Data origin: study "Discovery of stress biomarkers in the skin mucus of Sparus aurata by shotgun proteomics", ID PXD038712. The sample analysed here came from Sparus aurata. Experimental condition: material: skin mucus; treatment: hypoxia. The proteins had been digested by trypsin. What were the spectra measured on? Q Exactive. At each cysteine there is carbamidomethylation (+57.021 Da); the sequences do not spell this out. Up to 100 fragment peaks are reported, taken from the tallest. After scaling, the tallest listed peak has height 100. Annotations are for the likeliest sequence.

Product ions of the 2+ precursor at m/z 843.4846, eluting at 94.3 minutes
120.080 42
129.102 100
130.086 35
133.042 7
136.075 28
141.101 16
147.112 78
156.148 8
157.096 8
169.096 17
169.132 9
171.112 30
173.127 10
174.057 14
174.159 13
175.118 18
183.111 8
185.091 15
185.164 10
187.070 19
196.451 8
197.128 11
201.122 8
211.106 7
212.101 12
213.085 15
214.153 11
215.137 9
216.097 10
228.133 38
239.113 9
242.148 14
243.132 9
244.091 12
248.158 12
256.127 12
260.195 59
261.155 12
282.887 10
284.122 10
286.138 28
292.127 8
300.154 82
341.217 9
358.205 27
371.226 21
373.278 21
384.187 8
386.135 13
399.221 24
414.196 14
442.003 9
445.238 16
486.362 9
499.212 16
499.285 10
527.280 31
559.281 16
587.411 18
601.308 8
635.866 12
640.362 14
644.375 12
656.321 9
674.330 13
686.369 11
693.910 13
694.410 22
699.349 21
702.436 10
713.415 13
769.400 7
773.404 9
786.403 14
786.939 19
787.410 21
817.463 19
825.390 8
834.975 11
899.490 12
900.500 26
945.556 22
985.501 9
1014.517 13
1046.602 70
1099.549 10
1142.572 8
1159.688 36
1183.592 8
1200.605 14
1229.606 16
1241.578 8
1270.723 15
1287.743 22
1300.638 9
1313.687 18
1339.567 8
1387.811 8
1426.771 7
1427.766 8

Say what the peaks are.
y1-H2O: 129.102
y1-NH3: 130.086
y1: 147.112
b2: 171.112
internal GE: 187.070
internal IT-H2O: 197.128
internal QI-CO: 214.153
internal IT: 215.137
internal VQ: 228.133
internal QI: 242.148
y2: 260.195
internal GEV: 286.138
b3: 300.154
internal VQI: 341.217
a4: 371.226
y3: 373.278
b4: 399.221
internal GEVQ: 414.196
y4: 486.362
a5: 499.285
b5: 527.280
y5: 587.411
y11-NH3 2+: 635.866
b6: 640.362
y11 2+: 644.375
y12 2+: 693.910
y12 2+ M+1: 694.410
y6: 702.436
y14 2+: 786.939
y7: 817.463
prec-NH3 2+: 834.975
y8: 945.556
y9: 1046.602
b10: 1099.549
y10: 1159.688
b11: 1200.605
y11-NH3: 1270.723
y11: 1287.743
b12: 1313.687
b13: 1426.771
b13 M+1: 1427.766

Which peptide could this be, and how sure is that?
IGEVQITKDDTLLLK - high

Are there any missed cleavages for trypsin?
It contains 1, located after K8.

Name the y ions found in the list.
y1, y2, y3, y4, y5, y6, y7, y8, y9, y10, y11, y12 and y14.

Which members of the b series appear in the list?
b2, b3, b4, b5, b6, b10, b11, b12 and b13.